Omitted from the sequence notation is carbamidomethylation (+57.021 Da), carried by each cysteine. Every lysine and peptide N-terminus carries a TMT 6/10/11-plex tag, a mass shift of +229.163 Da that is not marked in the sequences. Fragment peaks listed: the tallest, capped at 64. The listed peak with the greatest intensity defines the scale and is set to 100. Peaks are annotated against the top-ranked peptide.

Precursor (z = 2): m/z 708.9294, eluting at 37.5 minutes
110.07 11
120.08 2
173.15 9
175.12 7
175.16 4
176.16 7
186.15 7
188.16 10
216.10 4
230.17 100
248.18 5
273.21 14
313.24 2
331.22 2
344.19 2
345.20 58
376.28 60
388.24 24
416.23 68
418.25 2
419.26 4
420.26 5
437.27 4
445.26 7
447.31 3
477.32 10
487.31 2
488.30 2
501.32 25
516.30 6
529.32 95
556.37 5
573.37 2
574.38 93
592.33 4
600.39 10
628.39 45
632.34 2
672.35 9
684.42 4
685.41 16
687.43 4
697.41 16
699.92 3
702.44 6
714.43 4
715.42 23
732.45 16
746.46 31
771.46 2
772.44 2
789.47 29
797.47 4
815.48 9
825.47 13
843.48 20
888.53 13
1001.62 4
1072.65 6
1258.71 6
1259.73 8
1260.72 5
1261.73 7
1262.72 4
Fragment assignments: 230.17 (intact tag); 529.32 (b3); 574.38 (y3); 416.23 (b2); 376.28 (y1); 345.20 (b1); 628.39 (b4); 789.47 (y5); 501.32 (a3); 388.24 (a2); 715.42 (b5); 843.48 (b6); 685.41 (y4-NH3); 697.41 (b5-H2O); 825.47 (b6-H2O); 888.53 (y6); 477.32 (y2); 600.39 (a4); 815.48 (a6); 702.44 (y4); 1072.65 (y8); 556.37 (y3-H2O); 684.42 (y4-H2O); 1001.62 (y7); 216.10 (internal-SQ); 687.43 (a5); 699.92 (parent-H2O++); 772.44 (y5-NH3); 771.46 (y5-H2O)
Possible identities:
  DALVSQPTK, 99%
Monoisotopic mass: 1415.8390 Da | Mass error: +3.7 ppm | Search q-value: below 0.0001 | Protein: Collagen alpha-1(XIV) chain (Col14a1, Q80X19) | Taxon: Mus musculus | Order taken from the database: none

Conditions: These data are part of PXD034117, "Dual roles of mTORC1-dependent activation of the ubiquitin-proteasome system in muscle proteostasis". Taxonomy: Mus musculus. The protease used was trypsin. Source instrument: Q Exactive HF.